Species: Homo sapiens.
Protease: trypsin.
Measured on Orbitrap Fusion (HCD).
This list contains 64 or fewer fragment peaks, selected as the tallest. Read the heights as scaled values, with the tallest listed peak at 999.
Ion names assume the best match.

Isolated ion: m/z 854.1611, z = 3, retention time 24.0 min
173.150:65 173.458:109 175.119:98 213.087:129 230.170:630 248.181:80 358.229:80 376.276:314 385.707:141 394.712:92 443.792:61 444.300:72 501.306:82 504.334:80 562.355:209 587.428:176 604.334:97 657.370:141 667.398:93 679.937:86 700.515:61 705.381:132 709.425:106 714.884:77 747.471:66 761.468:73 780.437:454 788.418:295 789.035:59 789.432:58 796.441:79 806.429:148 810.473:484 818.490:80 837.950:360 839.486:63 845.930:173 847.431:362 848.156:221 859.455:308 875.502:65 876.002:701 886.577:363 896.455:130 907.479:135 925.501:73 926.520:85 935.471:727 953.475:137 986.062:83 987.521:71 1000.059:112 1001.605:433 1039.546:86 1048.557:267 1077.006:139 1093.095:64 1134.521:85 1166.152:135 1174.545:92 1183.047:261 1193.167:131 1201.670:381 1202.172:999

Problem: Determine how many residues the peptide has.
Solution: Peptide length = 13 residues.

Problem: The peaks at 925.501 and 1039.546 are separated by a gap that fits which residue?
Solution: Measured gap 114.045 versus residue mass 114.043: a match to asparagine (N).

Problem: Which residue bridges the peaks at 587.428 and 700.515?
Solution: A residue mass of 113.084, that of leucine or isoleucine (L/I), matches the observed gap of 113.087.

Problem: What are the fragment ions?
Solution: cleaved tag (230.170), y1 (376.276), b4(2+) (443.792), b5(2+) (501.306), y2 (562.355), b1 (587.428), b6(2+) (679.937), b2 (700.515), y3 (709.425), b7(2+) (761.468), y8(2+) (780.437), y4 (810.473), b8(2+) (818.490), y9(2+) (837.950), prec-18(3+) (848.156), b9(2+) (876.002), b4 (886.577), y5 (925.501), b10(2+) (926.520), y12(2+) (987.521), b11(2+) (1000.059), b5 (1001.605), y6 (1039.546), b12(2+) (1093.095)

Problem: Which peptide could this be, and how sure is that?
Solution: (tmt)-K(tmt)IADDK(tmt)YNDTFWK(tmt) (99%)

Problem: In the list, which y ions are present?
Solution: y1, y2, y3, y4, y5, y6, y8, y9 and y12.

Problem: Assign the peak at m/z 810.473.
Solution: At m/z 810.473: y4, corresponding to the last 4 residues (TFWK), charge 1+.

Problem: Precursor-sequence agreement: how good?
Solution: The theoretical value, m/z 854.1576, yields a relative error of +4.1 ppm.

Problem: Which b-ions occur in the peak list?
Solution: b1, b2, b4, b5, b6, b7, b8, b9, b10, b11 and b12.